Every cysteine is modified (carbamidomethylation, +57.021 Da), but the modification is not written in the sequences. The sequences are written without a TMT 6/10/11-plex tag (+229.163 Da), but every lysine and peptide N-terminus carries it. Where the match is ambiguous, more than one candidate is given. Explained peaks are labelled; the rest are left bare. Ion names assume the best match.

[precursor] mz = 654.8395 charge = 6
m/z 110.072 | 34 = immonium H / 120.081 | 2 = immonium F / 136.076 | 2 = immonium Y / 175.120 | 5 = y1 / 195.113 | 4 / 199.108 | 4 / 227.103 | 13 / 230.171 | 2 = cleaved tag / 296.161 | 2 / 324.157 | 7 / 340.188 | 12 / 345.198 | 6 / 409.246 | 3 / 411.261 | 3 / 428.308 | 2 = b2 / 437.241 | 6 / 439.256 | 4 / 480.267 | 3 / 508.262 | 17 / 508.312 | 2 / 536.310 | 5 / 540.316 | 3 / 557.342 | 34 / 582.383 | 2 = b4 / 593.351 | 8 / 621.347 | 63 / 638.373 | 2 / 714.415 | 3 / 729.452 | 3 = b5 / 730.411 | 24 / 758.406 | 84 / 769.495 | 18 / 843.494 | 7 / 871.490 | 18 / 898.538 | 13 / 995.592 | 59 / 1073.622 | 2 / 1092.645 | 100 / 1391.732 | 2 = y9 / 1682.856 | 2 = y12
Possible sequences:
  VVPGFIVQGGDPTGTGSGGESIYGAPFKDEFHSR, 60%

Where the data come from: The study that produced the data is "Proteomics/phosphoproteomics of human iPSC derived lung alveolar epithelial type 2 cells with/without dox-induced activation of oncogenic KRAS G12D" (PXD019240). Biological source: Homo sapiens. Experimental condition: strain: iPSC line with NKX2-1 GFP and SFTPC tdTomato reporters; material: iPSC-derived alveolar epithelial type 2 cells; genotype: doxycycline-inducible KRAS G12D in AAVS1; extract: whole proteome; tmt mix: doxycycline vs vehicle. Cleavage enzyme: trypsin. Recorded on Q Exactive HF-X. Peaks come from MaxQuant's processed lists, in which most multiply charged fragments are given as 1+.